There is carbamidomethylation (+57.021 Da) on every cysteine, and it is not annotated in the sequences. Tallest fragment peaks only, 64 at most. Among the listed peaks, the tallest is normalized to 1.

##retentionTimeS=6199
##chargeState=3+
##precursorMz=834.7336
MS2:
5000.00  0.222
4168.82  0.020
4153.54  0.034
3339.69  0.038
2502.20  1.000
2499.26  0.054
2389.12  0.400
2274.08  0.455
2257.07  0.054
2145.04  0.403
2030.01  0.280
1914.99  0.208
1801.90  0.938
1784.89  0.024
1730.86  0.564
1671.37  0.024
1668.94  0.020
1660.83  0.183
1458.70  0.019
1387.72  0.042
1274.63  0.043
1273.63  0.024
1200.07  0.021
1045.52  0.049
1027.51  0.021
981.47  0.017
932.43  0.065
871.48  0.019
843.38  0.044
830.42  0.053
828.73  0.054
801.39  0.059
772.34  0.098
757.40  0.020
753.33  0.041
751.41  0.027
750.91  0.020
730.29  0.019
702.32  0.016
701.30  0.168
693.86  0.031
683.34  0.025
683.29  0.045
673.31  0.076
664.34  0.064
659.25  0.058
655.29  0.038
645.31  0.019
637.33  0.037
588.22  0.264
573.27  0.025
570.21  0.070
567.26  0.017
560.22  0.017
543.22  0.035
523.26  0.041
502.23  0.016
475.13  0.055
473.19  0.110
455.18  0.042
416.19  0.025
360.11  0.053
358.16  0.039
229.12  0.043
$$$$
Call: LDEDDIAACILDIIMHGSEMLK
Certainty: 0.99
Other possibilities: none close
Modified residues: only the fixed ones
Calculated mass: 2501.1852 Da
Mass error: -2.5 ppm
Explained intensity: 84%
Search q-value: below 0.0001
Order not fixed by the main ion series: C9-I10, D12-I13, G17-K22
Assignments: {"b2": 229.12, "b3": 358.16, "internal-DED": 360.11, "internal-IAAC": 416.19, "b4-H2O": 455.18, "b4": 473.19, "internal-DEDD": 475.13, "internal-CILD": 502.23, "y9(2+)": 523.26, "a5": 560.22, "b5-H2O": 570.21, "b5": 588.22, "y11(2+)": 637.33, "y6": 664.34, "a6": 673.31, "b6-H2O": 683.29, "y12(2+)": 693.86, "b6": 701.30, "b7": 772.34, "y7": 801.39, "p-H2O(3+)": 828.73, "y14(2+)": 830.42, "b8": 843.38, "y8": 932.43, "y9-H2O": 1027.51, "y9": 1045.52, "y11": 1273.63, "y15": 1730.86, "y16-NH3": 1784.89, "y16": 1801.90, "y17": 1914.99, "y18": 2030.01, "y19": 2145.04, "y20-NH3": 2257.07, "y20": 2274.08, "y21": 2389.12, "p": 2502.20}

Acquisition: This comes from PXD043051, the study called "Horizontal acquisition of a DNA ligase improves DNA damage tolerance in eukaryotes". The biological material was derived from Adineta vaga. Sample conditions: material: whole animal soluble protein extract. Enzyme used for proteolysis: trypsin. Instrument of acquisition: timsTOF Pro.